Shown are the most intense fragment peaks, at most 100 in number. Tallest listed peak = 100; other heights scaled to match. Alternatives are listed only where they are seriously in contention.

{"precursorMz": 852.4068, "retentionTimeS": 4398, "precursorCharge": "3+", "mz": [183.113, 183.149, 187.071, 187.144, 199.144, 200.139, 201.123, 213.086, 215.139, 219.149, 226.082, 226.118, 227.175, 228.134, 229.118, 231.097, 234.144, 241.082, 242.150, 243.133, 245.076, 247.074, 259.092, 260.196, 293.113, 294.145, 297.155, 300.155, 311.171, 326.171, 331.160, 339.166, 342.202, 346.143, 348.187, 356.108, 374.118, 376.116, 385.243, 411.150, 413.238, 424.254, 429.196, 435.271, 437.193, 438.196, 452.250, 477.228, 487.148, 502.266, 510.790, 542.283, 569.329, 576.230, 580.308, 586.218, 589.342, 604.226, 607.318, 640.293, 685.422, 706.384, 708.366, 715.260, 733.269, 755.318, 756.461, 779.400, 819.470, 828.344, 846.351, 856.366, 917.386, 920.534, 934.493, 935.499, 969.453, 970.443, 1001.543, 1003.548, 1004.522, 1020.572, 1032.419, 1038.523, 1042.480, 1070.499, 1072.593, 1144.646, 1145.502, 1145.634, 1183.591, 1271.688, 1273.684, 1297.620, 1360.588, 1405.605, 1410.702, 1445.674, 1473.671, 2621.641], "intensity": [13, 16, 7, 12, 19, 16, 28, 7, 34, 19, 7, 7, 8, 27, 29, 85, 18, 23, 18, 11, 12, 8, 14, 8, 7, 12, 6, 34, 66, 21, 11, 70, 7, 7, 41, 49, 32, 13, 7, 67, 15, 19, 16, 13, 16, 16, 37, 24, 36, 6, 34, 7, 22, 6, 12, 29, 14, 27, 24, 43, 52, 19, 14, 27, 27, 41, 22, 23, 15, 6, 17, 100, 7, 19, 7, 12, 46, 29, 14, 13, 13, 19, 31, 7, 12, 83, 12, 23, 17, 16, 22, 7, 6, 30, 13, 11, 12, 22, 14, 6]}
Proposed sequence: EEDMVEIADLINLTITDYENSK
How sure: very strong, 99%
Molecular formula: C109H175N25O43S | Theoretical neutral mass: 2554.1996 Da | Share of listed intensity explained: 54% | Bond coverage: 18 of 21 | Organism: Acetivibrio thermocellus | Measured neutral mass: 2554.199 Da | Order not fixed by the main ion series: M4-V5, S21-K22
Marked peaks: 187.071 int. AD; 187.144 int. LT-CO; 200.139 int. IN-CO; 201.123 int. VE-CO; 215.139 int. LT; 227.175 int. LI; 228.134 int. IN; 229.118 int. VE; 231.097 a2; 234.144 y2; 241.082 b2-H2O; 243.133 int. EI; 245.076 int. ED; 247.074 int. DM; 259.092 b2; 293.113 int. YE; 300.155 int. IAD; 331.160 y3-NH3; 342.202 int. VEI; 346.143 int. DMV; 348.187 y3; 356.108 b3-H2O; 374.118 b3; 376.116 int. EDM; 413.238 int. VEIA; 429.196 int. EIAD; 477.228 y4; 487.148 b4-H2O; 576.230 a5; 586.218 b5-H2O; 604.226 b5; 640.293 y5; 715.260 b6-H2O; 733.269 b6; 755.318 y6; 828.344 b7-H2O; 846.351 b7; 856.366 y7; 917.386 b8; 969.453 y8; 1032.419 b9; 1070.499 y9; 1145.502 b10; 1183.591 y10; 1297.620 y11; 1410.702 y12

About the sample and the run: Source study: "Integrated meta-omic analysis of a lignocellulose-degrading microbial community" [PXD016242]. Conditions of this sample: organism: SEM1b microbial consortium (Ruminiclostridium thermocellum, Coprothermobacter proteolyticus, Methanothermobacter thermautotrophicus and others); material: cells from culture; medium: spruce cellulose medium; time: 18 h. The digest was prepared with trypsin. Note that the data were acquired on Q Exactive with HCD fragmentation.